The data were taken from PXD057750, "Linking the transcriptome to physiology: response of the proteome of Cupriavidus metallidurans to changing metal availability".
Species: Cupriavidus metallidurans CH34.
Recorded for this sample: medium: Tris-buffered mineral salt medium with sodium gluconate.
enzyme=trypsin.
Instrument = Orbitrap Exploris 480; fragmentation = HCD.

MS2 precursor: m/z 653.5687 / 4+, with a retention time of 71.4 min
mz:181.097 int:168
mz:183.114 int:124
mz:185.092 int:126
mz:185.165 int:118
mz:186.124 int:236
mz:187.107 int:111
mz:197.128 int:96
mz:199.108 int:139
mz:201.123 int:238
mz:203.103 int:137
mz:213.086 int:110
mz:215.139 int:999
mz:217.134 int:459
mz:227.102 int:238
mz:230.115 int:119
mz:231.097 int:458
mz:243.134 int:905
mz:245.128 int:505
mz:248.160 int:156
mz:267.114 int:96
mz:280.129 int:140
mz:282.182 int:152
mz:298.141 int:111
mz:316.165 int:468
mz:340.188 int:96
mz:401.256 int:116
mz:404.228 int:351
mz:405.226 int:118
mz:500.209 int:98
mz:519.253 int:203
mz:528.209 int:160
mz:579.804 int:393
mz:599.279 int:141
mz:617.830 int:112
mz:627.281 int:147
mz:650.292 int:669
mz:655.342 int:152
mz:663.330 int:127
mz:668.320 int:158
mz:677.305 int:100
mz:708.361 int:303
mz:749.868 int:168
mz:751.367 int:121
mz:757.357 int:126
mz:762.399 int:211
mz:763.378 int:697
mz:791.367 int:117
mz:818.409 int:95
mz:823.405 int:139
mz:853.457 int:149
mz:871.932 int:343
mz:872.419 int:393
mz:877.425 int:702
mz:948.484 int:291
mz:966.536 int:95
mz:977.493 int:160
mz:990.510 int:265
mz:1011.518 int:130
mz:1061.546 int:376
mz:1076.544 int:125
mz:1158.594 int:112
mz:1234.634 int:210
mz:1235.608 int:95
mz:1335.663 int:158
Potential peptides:
1. IEVSSESHPFYTGTQK(+57.02)IMDTAGR (confidence 0.90)
PTMs: carbamidomethylation on K16
Theoretical neutral mass: 2610.2384 Da
Precursor mass error: +2.8 ppm
Explained intensity: 36%
Backbone bonds with an ion: 13 of 22
Protein: Large ribosomal subunit protein bL31B (rpmE2, Q1LLG0)
Species: Cupriavidus metallidurans
Precursor neutral mass: 2610.246 Da
Order taken from the database: I1-E2, S4-H8, G13-T14, T20-R23
Interpreted peaks: a(2) at 215.14 | internal TAG at 230.12 | b(2) at 243.13 | y(4) at 404.23 | y(5) at 519.25 | y(6) at 650.29 | y(13)^2 at 749.87 | y(20)^3 at 757.36 | y(7) at 763.38 | y(14)^2 at 823.41 | y(15)^2 at 871.93 | y(8) at 948.48 | y(9) at 1076.54 | y(11) at 1234.63 | y(12) at 1335.66